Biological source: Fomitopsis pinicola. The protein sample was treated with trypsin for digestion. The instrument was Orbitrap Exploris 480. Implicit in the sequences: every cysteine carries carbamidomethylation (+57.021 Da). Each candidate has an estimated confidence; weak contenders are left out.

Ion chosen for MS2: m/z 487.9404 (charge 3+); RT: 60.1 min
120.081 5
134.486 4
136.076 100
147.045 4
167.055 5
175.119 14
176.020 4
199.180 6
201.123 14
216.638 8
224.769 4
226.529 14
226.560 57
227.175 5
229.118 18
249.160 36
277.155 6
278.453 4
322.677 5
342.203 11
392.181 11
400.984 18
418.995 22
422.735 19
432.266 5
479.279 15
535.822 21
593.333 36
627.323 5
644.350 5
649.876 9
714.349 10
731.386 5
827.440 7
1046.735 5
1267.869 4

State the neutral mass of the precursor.
1460.799 Da, where the mass equals 3 times (m/z − 1.00728).

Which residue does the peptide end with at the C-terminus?
R = arginine.

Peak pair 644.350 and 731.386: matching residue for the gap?
Here the gap is 87.036, a match for serine (S) with its residue mass of 87.032.

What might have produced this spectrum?
1. YLDLIISPDTRR | high

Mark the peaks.
mz,ion
175.119,y1
432.266,y3
216.638,y3 2+
644.350,y5
322.677,y5 2+
731.386,y6
422.735,y7 2+
479.279,y8 2+
535.822,y9 2+
593.333,y10 2+
649.876,y11 2+
277.155,b2
392.181,b3
627.323,y5-NH3
714.349,y6-NH3
827.440,y7-NH3
249.160,a2
199.180,int(LI-CO)
201.123,int(IS)
227.175,int(LI)
229.118,int(LD)
342.203,int(LDL)
136.076,immonium Y

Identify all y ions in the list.
y1, y3, y5, y6, y7, y8, y9, y10 and y11.

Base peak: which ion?
You are looking at immonium Y at m/z 136.076, which corresponds to the immonium ion of tyrosine.

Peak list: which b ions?
b2 and b3.

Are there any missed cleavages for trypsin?
1 in total, after R11.